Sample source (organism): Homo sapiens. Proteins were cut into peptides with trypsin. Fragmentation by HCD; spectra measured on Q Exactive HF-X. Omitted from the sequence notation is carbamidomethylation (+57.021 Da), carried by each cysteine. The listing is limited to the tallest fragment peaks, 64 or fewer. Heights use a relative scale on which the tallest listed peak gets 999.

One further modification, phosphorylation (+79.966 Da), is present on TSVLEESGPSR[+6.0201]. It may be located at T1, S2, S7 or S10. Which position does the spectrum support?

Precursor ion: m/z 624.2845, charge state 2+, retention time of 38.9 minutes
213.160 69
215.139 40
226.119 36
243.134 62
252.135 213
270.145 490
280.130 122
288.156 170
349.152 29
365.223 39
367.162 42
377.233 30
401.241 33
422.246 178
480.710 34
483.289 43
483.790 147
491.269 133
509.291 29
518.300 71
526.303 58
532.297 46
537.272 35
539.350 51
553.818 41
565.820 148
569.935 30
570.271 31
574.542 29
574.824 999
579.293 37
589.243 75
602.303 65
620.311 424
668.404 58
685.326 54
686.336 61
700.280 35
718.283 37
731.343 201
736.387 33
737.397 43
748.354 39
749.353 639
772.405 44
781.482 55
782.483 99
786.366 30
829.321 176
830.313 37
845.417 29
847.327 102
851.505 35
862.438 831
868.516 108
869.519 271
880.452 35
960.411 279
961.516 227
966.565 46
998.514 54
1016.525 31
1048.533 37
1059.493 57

y3 at 365.223 and y4 at 422.246 can be explained by S7 but not by S10. Judged by b3 at 288.156, y7 at 847.327 and y8 at 960.411, the fit is to S7 and not to S2. S7 fits b3 at 288.156, y7 at 847.327 and y8 at 960.411; the alternative, T1, fails to. Result: site S7, TSVLEES[+79.9663]GPSR[+6.0201].

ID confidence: very high, 99%
Interpreted peaks: internal-VL = 213.160, internal-LE-CO = 215.139, internal-LE = 243.134, b3-H2O = 270.145, b3 = 288.156, y3 = 365.223, b4 = 401.241, y4 = 422.246, y8 2+ = 480.710, y5-H3PO4 = 491.269, y5 = 589.243, y6-H3PO4 = 620.311, y6-H2O = 700.280, y6 = 718.283, y7-H3PO4 = 749.353, y7-H2O = 829.321, y7-NH3 = 830.313, y7 = 847.327, y8-H3PO4 = 862.438, y8 = 960.411, y9-H3PO4 = 961.516, y10-H3PO4 = 1048.533, y9 = 1059.493